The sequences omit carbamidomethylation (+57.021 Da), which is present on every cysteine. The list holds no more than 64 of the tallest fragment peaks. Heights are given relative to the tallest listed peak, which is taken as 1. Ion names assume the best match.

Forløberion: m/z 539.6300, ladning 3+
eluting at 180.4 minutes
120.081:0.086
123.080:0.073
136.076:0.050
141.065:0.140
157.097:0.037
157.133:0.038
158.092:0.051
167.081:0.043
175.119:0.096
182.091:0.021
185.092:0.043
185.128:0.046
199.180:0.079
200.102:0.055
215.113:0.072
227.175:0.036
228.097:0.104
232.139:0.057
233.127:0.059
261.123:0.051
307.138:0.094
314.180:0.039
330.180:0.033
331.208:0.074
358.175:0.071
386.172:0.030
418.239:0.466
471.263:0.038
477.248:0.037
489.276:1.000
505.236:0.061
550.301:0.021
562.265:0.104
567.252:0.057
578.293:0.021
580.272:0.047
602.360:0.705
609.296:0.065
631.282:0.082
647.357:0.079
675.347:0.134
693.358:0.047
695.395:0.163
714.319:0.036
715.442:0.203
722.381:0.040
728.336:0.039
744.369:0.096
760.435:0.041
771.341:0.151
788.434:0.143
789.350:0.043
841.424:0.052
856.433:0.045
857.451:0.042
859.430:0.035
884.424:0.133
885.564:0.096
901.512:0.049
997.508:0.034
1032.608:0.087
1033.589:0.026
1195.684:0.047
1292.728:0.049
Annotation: y1 = 175.119; y2 = 232.139; y3 = 331.208; y4 = 418.239; y5 = 489.276; y6 = 602.360; y7 = 715.442; y10 = 1032.608; y11 = 1195.684; y12 = 1292.728; y13²⁺ = 695.395; b1 = 141.065; b2 = 228.097; b7 = 789.350; y1-NH3 = 158.092; y2-NH3 = 215.113; y3-NH3 = 314.180; y5-H2O = 471.263; b3-H2O = 307.138; b5-H2O = 567.252; b6-H2O = 714.319; b7-H2O = 771.341; b8-H2O = 884.424; b9-H2O = 997.508; a2 = 200.102; int(VG) = 157.097; int(LA-CO) = 157.133; int(SP-H2O) = 167.081; int(SP) = 185.092; int(LA) = 185.128; int(LL-CO) = 199.180; int(LL) = 227.175; int(PY-CO) = 233.127; int(PY) = 261.123; int(PPY) = 358.175; int(PPYFG) = 562.265; int(PYFGL) = 578.293; int(PPYFGL) = 675.347; F immonium = 120.081; Y immonium = 136.076
Proposed peptides: {"(carb)-PSPPYFGLLLASVGR": "secure, 99%"}
Mods: carbamylation on the N-terminus | Chemical formula: C76H117N19O20 | Calculated monoisotopic mass: 1615.8722 Da | Precursor mass error: -2.5 ppm | Bonds covered: 13 of 14 | Protein's organism: Homo sapiens | Stretches of unproven order: F6-G7

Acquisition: This one is from Homo sapiens. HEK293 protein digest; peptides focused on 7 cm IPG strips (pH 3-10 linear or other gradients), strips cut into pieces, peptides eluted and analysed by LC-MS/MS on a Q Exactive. Experimental condition: run type: fraction series; strain: HEK293; material: cells; dose: 1 mg peptide; fraction: 04. Digested with trypsin. Fragmentation: HCD.